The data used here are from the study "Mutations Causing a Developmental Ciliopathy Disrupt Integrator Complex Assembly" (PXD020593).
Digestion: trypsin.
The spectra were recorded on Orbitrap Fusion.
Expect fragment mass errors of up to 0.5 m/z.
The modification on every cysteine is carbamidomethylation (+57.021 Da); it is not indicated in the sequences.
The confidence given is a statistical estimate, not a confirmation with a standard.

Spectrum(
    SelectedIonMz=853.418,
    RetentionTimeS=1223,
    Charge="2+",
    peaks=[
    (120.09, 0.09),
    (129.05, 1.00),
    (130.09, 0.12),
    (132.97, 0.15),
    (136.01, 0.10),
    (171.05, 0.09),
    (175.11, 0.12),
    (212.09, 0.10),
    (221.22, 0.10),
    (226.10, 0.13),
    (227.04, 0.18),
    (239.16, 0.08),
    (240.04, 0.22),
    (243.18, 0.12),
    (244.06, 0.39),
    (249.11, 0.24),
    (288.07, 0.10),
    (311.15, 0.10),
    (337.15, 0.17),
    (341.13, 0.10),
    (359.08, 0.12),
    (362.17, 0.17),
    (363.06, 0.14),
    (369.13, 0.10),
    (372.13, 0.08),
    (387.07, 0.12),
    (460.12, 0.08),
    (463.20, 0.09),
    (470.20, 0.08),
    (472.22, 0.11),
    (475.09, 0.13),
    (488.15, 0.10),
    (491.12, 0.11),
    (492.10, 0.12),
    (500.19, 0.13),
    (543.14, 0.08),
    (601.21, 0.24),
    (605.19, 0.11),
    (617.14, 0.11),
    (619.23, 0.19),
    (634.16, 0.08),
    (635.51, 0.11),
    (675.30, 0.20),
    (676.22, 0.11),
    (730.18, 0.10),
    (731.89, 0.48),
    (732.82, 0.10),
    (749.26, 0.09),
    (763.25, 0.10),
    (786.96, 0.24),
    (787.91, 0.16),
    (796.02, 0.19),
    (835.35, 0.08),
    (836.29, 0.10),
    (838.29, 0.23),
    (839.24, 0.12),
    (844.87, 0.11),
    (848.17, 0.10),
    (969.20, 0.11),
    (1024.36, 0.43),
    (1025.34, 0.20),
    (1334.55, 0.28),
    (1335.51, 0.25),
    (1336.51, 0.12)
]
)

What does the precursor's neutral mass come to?
(m/z − 1.00728) × 2 = 1704.821 Da.

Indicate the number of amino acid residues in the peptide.
Its length is 14 residues.

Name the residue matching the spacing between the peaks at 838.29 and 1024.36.
A difference of 186.07 is observed; it matches tryptophan (W), residue mass 186.08.

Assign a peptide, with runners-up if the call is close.
DQKPNVWYSLNGER
Estimated confidence: confident
Other contenders: none close

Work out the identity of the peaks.
136.01  immonium Y
175.11  y1
227.04  b2-NH3
244.06  b2
372.13  b3
475.09  y4
619.23  y10^2
675.30  y6
676.22  y6 iso1
731.89  y12^2
796.02  y13^2
838.29  y7
839.24  y7 iso1
1024.36  y8
1025.34  y8 iso1
1334.55  y11
1335.51  y11 iso1

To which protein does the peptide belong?
Eukaryotic translation initiation factor 3 subunit I (eIF3i, O02195, Drosophila melanogaster), residues 31 to 44.

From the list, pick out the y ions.
y1, y4, y6, y7, y8, y10, y11, y12 and y13.

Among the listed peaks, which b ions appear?
b2 and b3.